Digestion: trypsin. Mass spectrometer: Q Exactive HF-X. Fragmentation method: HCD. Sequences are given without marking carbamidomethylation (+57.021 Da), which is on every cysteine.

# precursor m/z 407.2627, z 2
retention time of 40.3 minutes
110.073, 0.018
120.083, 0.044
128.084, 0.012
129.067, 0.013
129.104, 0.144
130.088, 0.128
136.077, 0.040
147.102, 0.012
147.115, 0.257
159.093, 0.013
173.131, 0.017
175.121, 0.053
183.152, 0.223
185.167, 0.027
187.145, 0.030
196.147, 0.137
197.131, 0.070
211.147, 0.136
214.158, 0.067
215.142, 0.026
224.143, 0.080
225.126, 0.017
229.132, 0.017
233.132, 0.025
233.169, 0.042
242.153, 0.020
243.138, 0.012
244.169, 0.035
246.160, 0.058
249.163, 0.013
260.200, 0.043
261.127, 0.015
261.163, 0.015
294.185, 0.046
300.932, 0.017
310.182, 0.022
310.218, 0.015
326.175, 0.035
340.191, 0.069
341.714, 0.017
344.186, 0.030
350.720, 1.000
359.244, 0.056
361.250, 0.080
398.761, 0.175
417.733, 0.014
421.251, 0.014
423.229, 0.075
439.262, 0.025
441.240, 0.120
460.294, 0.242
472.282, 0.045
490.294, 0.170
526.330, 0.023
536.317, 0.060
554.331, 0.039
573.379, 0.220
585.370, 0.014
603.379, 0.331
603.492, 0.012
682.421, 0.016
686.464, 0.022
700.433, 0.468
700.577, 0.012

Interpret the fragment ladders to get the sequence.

Precursor record: m/z 407.2627 | charge 2+ | neutral mass 812.511 Da.

y ladder from the C-terminus, baseline water + proton = 19.018:
y1 147.115: +128.097 = K
y2 260.200: +113.085 = L/I
y3 361.250: +101.050 = T
y4 490.294: +129.044 = E
y5 603.379: +113.085 = L/I
y6 700.433: +97.054 = P
What remains between the final y ion and the whole peptide (MH+)? 113.09 = L/I

b ladder from the N-terminus, baseline proton = 1.007:
b2 211.147: +210.140 = tentatively L/I + P, order unknown
b 554.331: +343.184 = a gap, left open
MH+ - H2O - last b ion: 241.18 = tentatively K + L/I, order unknown

Result: LPLETIK, 812.501 Da (calculated). Caveat: nothing in these steps tells L from I.

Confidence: 0.99
Peak annotations: 147.12 = y1+ | 260.20 = y2+ | 361.25 = y3+ | 490.29 = y4+ | 603.38 = y5+ | 700.43 = y6+ | 350.72 = y6++ | 211.15 = b2+ | 554.33 = b5+ | 129.10 = y1-H2O+ | 130.09 = y1-NH3+ | 472.28 = y4-H2O+ | 585.37 = y5-H2O+ | 682.42 = y6-H2O+ | 341.71 = y6-H2O++ | 536.32 = b5-H2O+ | 183.15 = a2+ | 526.33 = a5+ | 187.15 = TI-CO internal | 197.13 = TI-H2O internal | 215.14 = TI internal | 225.13 = LE-H2O internal | 243.14 = LE internal | 326.18 = LET-H2O internal | 340.19 = PLE internal | 344.19 = LET internal | 441.24 = PLET internal
Probable co-eluting peptide: QLITIAR/2 at m/z 407.77, with 175.12 = y1+ | 242.15 = b2+ | 246.16 = y2+ | 359.24 = y3+ | 460.29 = y4+ | 573.38 = y5+ | 686.46 = y6+